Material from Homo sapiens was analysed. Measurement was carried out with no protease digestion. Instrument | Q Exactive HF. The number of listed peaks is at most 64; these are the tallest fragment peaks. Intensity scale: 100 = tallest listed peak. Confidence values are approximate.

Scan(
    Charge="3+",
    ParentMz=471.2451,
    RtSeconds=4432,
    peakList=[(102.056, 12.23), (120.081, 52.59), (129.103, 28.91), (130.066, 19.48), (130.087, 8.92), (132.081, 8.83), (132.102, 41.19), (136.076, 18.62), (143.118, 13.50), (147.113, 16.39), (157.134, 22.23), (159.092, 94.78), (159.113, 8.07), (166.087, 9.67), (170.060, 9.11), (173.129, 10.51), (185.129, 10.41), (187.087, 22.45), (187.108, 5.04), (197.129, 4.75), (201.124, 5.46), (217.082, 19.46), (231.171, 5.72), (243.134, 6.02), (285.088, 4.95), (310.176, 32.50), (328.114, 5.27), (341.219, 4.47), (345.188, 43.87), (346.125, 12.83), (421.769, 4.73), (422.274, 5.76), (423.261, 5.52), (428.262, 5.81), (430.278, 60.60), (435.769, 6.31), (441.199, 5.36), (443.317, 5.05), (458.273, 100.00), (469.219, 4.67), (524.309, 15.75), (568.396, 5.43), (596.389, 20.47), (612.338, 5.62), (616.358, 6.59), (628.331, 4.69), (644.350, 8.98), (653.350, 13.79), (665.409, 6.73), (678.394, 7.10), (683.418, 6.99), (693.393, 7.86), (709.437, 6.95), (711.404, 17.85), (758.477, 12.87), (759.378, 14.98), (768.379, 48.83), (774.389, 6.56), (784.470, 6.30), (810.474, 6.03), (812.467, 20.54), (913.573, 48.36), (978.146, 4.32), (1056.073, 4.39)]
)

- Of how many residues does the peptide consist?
  Residue count: 11.

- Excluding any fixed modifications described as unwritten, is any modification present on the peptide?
  None.

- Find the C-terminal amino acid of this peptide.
  It is lysine (K).

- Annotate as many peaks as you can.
  b4 at 458.27; Imm-W at 159.09; a4 at 430.28; y6 at 768.38; b3 at 345.19; y2 at 310.18; y1-18 at 129.10; Imm-Y at 136.08; y1 at 147.11; y4 at 524.31; b6 at 759.38; y5 at 653.35; internal DET at 346.13; Imm-E at 102.06; b5 at 644.35; y1-17 at 130.09; a5 at 616.36; y3 at 423.26; internal DET-18 at 328.11; y7-17^2 at 469.22

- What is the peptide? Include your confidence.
  1. RTSIWDETLYK	confident

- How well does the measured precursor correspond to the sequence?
  The calculated m/z is 471.2454, so the error is -0.6 ppm.

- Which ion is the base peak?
  mz=458.273; ion=b4; description=the first 4 residues (RTSI), charge 1+

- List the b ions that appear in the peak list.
  b3, b4, b5 and b6.

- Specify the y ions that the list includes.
  y1, y2, y3, y4, y5 and y6.